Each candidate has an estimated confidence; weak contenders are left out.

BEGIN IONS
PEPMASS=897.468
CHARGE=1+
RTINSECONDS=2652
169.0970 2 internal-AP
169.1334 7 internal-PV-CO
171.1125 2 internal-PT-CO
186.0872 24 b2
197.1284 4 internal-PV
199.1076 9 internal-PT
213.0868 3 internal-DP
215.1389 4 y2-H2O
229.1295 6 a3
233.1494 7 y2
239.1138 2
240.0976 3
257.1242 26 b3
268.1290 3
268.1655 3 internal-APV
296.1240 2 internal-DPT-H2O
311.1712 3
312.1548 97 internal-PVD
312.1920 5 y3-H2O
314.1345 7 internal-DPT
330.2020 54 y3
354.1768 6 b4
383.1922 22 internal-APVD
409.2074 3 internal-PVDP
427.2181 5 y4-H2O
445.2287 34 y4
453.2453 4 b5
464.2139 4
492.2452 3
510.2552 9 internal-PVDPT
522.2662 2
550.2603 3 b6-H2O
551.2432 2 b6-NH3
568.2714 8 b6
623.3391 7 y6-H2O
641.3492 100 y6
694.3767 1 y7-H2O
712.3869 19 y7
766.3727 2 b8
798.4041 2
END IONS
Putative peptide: NAAPVDPTL
Certainty: 0.99
Competing matches: nothing close
PTMs: none | Molecular formula: C39H64N10O14 | Matched intensity: 96% | Cleavages seen: 7 of 8 | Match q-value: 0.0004 | Protein match: Parafibromin (CDC73, Q6P1J9) | Protein positions: 272-280 | Precursor neutral mass: 896.461 Da | Stretches of unproven order: N1-A2

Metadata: The sample was obtained from Homo sapiens. Sample conditions: strain: LP-1; material: cell line MHC class I immunopeptides; extract: 50% acetonitrile C18 elution. Proteolytic digestion was not part of the sample preparation. Peptides were fragmented with HCD and the spectra were recorded on Q Exactive.